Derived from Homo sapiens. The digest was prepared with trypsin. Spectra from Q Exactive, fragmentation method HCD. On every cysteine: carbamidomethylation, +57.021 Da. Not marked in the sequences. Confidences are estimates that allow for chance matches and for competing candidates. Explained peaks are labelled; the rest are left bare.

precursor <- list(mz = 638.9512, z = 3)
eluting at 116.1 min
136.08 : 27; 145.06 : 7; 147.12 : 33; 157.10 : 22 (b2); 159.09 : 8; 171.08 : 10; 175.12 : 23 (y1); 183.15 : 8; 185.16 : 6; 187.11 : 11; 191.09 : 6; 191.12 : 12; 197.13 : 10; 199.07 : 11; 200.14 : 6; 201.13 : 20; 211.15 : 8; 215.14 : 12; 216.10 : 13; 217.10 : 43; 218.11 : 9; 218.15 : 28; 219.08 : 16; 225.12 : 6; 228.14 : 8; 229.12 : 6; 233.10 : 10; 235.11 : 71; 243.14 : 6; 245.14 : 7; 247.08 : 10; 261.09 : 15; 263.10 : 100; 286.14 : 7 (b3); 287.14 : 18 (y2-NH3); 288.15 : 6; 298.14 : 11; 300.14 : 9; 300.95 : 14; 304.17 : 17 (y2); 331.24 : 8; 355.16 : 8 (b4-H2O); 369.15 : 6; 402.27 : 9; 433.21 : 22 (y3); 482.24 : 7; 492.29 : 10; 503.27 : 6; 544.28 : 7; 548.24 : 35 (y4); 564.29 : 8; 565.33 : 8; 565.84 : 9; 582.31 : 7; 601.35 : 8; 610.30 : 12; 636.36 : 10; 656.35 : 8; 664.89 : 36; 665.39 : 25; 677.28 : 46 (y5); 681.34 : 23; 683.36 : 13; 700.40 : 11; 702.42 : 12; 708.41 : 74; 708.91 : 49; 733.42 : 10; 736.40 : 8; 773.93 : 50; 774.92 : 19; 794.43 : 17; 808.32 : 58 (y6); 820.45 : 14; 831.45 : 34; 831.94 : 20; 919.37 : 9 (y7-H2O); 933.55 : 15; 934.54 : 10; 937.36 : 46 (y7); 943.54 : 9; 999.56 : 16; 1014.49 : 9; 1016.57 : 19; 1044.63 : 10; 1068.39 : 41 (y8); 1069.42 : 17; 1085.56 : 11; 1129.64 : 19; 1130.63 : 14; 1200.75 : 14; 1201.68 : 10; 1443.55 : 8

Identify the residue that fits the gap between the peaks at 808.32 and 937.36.
Taking the difference yields 129.04, in agreement with glutamate (E), residue mass 129.04.

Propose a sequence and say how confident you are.
- GVESVFDIMEMEDEER [firm, 99%]